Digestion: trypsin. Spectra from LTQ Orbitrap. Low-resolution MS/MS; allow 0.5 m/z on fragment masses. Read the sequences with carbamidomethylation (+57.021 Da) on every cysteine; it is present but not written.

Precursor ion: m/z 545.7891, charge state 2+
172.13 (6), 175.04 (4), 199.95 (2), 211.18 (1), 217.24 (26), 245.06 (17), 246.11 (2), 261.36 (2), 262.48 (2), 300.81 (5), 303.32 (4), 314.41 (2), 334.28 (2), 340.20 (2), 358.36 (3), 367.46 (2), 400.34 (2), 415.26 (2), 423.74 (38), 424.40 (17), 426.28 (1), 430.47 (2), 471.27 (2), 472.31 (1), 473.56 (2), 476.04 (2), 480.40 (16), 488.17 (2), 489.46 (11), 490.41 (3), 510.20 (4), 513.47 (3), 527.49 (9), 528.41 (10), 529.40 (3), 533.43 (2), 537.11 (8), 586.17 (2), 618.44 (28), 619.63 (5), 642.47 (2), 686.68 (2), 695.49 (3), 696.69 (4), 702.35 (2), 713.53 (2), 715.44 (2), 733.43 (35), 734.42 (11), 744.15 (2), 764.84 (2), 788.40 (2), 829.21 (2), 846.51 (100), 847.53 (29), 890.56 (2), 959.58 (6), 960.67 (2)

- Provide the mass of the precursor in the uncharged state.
  Evaluating 2 × (m/z − 1.00728) gives 1089.564 Da.

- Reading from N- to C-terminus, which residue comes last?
  R, that is, arginine.

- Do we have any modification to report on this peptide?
  No reportable modification.

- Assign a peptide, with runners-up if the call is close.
  MILDEWKR
Match probability: 0.99

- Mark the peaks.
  {"y1+": 175.04, "y2+": 303.32, "y3+": 489.46, "y4+": 618.44, "y5+": 733.43, "y6+": 846.51, "y6++": 423.74, "y7+": 959.58, "y7++": 480.40, "b2+": 245.06, "b3+": 358.36, "b6+": 788.40, "y5-H2O+": 715.44, "b3-H2O+": 340.20, "a2+": 217.24, "y3+ isotope": 490.41, "y4+ isotope": 619.63, "y5+ isotope": 734.42, "y6+ isotope": 847.53, "y7+ isotope": 960.67}

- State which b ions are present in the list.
  b2, b3 and b6.

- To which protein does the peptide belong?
  Elongation factor 1-gamma 1 (Os02g0220600, Q9ZRI7), residues 270 to 277; number of other genes with the same peptide: 5.

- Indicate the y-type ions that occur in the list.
  y1, y2, y3, y4, y5, y6 and y7.